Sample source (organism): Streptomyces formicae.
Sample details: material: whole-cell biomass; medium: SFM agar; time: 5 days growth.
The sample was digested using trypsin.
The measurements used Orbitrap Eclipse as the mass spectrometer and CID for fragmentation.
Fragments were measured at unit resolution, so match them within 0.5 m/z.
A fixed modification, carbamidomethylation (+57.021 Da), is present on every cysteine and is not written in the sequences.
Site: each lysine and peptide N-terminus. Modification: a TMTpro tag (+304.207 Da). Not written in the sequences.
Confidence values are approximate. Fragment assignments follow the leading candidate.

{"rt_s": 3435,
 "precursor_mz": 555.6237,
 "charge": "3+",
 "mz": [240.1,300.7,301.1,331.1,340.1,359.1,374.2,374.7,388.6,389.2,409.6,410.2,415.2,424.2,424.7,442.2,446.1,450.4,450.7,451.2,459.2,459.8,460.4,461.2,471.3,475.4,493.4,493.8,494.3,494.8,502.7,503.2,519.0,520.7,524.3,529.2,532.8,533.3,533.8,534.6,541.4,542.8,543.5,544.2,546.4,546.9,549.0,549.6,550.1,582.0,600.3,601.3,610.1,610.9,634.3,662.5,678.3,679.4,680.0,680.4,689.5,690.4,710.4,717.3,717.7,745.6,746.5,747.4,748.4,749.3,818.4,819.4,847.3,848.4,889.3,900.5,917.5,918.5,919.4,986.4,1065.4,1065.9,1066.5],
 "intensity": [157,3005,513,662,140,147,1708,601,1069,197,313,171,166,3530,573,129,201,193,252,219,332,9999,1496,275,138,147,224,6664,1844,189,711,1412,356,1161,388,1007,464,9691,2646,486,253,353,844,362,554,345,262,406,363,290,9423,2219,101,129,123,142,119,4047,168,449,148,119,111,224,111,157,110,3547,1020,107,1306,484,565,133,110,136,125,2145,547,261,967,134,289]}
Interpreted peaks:
mz,ion
331.1,y3
446.1,y4
503.2,y5
600.3,y6
300.7,y6²⁺
747.4,y7
374.2,y7²⁺
818.4,y8
409.6,y8²⁺
986.4,y10
493.8,y10²⁺
679.4,b4
847.3,b6
424.2,b6²⁺
918.5,b7
459.8,b7²⁺
1065.4,b8
533.3,b8²⁺
582.0,b9²⁺
524.3,b8-H2O²⁺
601.3,y6+i
748.4,y7+i
848.4,b6+i
919.4,b7+i
Proposed sequence: SGTEPAAFPGDVGR (99%)
Mods: only the fixed ones | Elemental formula: C66[13C]7H114N18[15N]2O24 | Monoisotopic mass: 1663.8490 Da | Intensity explained: 73% | Protein match: Uncharacterized protein (KY5_5092c, A0A291QE77) | Residues: 203-216 | Measured neutral mass: 1663.849 Da | Residues whose order the peaks leave open: S1-E4, P5-A6, V12-R14